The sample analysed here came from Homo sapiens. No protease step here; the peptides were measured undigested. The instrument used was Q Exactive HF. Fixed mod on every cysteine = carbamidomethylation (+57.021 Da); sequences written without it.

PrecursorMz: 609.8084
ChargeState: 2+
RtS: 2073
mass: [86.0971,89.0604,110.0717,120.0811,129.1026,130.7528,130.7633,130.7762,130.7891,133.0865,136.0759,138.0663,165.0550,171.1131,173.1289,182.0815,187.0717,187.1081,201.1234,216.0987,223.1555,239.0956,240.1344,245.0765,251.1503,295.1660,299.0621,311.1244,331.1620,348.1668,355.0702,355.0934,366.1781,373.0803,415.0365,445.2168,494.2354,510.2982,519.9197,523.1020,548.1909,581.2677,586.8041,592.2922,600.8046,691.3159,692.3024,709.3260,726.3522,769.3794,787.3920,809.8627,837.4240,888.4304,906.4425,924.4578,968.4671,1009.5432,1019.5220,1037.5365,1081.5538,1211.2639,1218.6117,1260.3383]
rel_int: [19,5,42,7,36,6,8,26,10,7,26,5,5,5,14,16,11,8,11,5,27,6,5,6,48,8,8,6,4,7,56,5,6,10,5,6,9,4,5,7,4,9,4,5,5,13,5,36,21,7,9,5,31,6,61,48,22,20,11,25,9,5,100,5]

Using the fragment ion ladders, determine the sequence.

The neutral mass of the precursor (m/z 609.8084, 2+) is 1217.602 Da.

y series | from C-terminus | start H2O + H+ (19.018):
y1 182.0815: +163.0637 = Y
y2 295.1660: +113.0845 = L/I
y4 510.2982: +215.1322 = a gap that fits K + S (order open)
y? 968.4671: +458.1689 = a gap (residues unknown)
y? 1081.5538: +113.0867 = L/I
From the last y ion to the whole peptide (MH+): 137.06 = H

b ladder (N-terminus first), start = proton (1.007):
b2 251.1503: +250.1430 = a gap that fits H + L/I (order open)
b3 366.1781: +115.0278 = D
b4 494.2354: +128.0573 = Q
b5 581.2677: +87.0323 = S
b6 709.3260: +128.0583 = Q
b7 837.4240: +128.0980 = K
b8 924.4578: +87.0338 = S
b9 1037.5365: +113.0787 = L/I
Last b ion to MH+ minus water: 163.06 = Y

Result: HLDQSQKSLY, 1217.604 Da (calculated). The masses do not tell L from I, so that choice is not read from the ladders.

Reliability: 0.99
Ions assigned: 86.0971 immonium L/I | 110.0717 immonium H | 136.0759 immonium Y | 173.1289 int SL-CO | 182.0815 y1 | 201.1234 int SL | 216.0987 int QS | 223.1555 a2 | 251.1503 b2 | 295.1660 y2 | 348.1668 b3-H2O | 366.1781 b3 | 494.2354 b4 | 510.2982 y4 | 581.2677 b5 | 600.8046 p-H2O++ | 691.3159 b6-H2O | 692.3024 b6-NH3 | 709.3260 b6 | 837.4240 b7 | 906.4425 b8-H2O | 924.4578 b8 | 968.4671 y8 | 1009.5432 a9 | 1019.5220 b9-H2O | 1037.5365 b9 | 1081.5538 y9 | 1218.6117 p